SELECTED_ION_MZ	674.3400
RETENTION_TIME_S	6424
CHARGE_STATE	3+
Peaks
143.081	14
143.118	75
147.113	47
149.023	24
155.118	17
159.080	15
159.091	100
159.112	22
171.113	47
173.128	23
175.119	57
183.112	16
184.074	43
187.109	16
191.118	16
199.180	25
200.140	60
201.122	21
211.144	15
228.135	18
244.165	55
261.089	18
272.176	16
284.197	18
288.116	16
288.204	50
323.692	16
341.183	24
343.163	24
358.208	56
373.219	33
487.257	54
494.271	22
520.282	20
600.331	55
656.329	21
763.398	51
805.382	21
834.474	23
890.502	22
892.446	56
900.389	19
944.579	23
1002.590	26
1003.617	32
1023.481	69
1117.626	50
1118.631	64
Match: GIIWGEQTLMEYLENPK 99%
Calculated mass: 2019.9976 Da | Intensity explained: 41% | Bond coverage: 9 of 16 | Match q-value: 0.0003 | Protein: Uncharacterized protein (JEQ12_009481, A0A6P7DPN1) | Organism: Ovis aries | Neutral mass: 2019.998 Da | Residues the ladder does not order: G1-I2, W4-L9, L13-E14
Fragment annotation: [(143.118, "a2"), (147.113, "y1"), (159.091, "imm. W"), (171.113, "b2"), (244.165, "y2"), (261.089, "int ME"), (284.197, "b3"), (341.183, "y3-NH3"), (358.208, "y3"), (600.331, "y5"), (763.398, "y6"), (892.446, "y7"), (1023.481, "y8")]

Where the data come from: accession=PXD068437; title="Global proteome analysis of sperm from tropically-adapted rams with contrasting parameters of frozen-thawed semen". This sample is of Ovis aries origin. Washed sperm lysed in urea buffer, acetone-precipitated, reduced with DTT, alkylated with iodoacetamide, trypsin digested, C18 desalted; nano-UHPLC C18 with 170 min gradient, Q Exactive Plus, positive-mode DDA top-20 HCD, technical duplicates. Sample conditions: strain: hair sheep. Cleavage enzyme: trypsin. Tandem mass spectra were obtained on Q Exactive Plus.